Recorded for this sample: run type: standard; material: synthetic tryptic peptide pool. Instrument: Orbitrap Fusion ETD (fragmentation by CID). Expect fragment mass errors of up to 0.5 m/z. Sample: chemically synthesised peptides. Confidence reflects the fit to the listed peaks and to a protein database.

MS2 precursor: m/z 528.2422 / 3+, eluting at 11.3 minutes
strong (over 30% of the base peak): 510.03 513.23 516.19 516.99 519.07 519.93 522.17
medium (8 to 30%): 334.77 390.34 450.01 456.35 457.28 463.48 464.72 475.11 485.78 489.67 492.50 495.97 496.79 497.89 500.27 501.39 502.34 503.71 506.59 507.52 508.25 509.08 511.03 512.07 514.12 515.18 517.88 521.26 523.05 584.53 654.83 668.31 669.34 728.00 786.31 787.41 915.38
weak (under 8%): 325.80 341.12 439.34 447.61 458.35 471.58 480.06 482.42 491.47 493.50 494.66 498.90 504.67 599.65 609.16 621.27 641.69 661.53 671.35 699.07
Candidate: ARIQDSDEPDDGHK
Match confidence: confident
Modified residues: none | Formula: C63H99N21O27 | Error: +1.8 ppm | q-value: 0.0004
Fragment assignments: y4 at 456.35, y6 at 668.31, y6++ at 334.77, y9++ at 500.27, b6 at 671.35, b7 at 786.31, b8 at 915.38, p-H2O+++ at 522.17, y6 M+1 at 669.34